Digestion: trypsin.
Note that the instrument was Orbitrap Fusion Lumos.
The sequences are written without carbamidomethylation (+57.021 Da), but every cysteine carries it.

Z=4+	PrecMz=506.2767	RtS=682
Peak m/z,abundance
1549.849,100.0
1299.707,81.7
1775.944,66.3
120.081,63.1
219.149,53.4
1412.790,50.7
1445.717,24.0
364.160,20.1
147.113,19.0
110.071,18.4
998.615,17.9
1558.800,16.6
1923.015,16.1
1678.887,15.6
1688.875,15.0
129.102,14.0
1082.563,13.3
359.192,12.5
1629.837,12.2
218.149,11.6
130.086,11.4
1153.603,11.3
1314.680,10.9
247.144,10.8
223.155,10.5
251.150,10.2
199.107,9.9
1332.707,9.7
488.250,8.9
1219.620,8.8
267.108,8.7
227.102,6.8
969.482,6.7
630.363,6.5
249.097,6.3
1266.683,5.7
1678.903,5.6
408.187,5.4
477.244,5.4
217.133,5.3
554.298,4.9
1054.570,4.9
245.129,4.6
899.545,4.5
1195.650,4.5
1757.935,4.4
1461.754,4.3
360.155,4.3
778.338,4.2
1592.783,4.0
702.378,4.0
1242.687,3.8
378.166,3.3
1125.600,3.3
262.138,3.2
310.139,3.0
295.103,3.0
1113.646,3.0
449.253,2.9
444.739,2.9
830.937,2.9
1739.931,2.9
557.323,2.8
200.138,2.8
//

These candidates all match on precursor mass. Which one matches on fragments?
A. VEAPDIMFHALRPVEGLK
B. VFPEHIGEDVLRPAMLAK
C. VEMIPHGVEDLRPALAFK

B

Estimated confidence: secure, 99%
Fragment assignments: 147.113 [y1], 218.149 [y2], 630.363 [y6], 899.545 [y8], 998.615 [y9], 1113.646 [y10], 557.323 [y10(2+)], 1242.687 [y11], 1299.707 [y12], 1412.790 [y13], 1549.849 [y14], 1678.887 [y15], 1775.944 [y16], 444.739 [y16(4+)], 1923.015 [y17], 247.144 [b2], 129.102 [y1-H2O], 130.086 [y1-NH3], 200.138 [y2-H2O], 830.937 [y15-H2O(2+)], 1757.935 [y16-H2O], 219.149 [a2], 199.107 [int(PE-CO)], 217.133 [int(FP-CO)], 223.155 [int(HI-CO)], 227.102 [int(PE)], 245.129 [int(FP)], 249.097 [int(EH-H2O)], 251.150 [int(HI)], 267.108 [int(EH)], 364.160 [int(PEH)], 477.244 [int(PEHI)], 110.071 [imm. H], 120.081 [imm. F]